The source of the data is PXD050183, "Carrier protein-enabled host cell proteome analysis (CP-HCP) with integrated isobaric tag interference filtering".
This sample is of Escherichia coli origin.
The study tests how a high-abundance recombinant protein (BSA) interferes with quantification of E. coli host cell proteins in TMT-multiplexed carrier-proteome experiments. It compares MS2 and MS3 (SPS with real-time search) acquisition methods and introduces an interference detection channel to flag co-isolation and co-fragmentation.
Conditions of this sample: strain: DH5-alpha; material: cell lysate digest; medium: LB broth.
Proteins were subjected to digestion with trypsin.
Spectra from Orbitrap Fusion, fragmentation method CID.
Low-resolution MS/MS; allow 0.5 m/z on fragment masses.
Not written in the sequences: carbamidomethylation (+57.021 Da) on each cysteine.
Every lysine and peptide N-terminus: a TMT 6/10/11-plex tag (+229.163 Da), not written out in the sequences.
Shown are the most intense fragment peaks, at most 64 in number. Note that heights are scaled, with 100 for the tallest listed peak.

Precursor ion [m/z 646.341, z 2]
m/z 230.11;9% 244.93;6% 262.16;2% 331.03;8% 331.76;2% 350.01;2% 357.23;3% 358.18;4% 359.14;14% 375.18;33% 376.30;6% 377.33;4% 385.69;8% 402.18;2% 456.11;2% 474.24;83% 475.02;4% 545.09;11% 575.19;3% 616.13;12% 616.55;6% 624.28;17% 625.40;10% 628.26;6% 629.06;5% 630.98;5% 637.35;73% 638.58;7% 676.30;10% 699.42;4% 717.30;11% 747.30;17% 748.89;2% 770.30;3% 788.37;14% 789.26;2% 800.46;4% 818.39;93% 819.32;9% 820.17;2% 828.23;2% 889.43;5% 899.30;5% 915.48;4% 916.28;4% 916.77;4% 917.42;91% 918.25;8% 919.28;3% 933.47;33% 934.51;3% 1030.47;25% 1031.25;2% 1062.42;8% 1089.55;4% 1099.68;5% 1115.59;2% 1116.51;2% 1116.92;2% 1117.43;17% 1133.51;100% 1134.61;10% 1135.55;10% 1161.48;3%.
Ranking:
1. EDAATAEISR: high
Mods: only the fixed ones | Elemental formula: C50[13C]4H91N14[15N]O21 | Calculated mass: 1290.6618 Da | Cleavages seen: 9 of 9 | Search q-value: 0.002 | From protein: Malate synthase A (aceB, P08997) | Organism: Escherichia coli | Termini: one end was not made by the enzyme | Stretches of unproven order: none
Matched peaks: y_8 818.39 | b_7 917.42 | b_2 474.24 | prec-H2O++ 637.35 | y_9 933.47 | y_3 375.18 | b_8 1030.47 | y_7 747.30 | b_9 1117.43 | b_6 788.37 | b_1 359.14 | b_4 616.13 | b_5 717.30 | b_3 545.09 | y_6 676.30 | y_8 M+1 819.32 | b_7 M+1 918.25 | y_3 M+1 376.30 | b_7-H2O 899.30 | a_7 889.43 | b_5-H2O 699.42 | y_9-NH3 916.28 | y_8-H2O 800.46 | a_9 1089.55 | y_9-H2O 915.48 | y_3-NH3 358.18 | y_3-H2O 357.23 | y_9 M+1 934.51 | b_6-H2O 770.30 | y_5 575.19 | b_2-H2O 456.11 | b_6 M+1 789.26 | y_2 262.16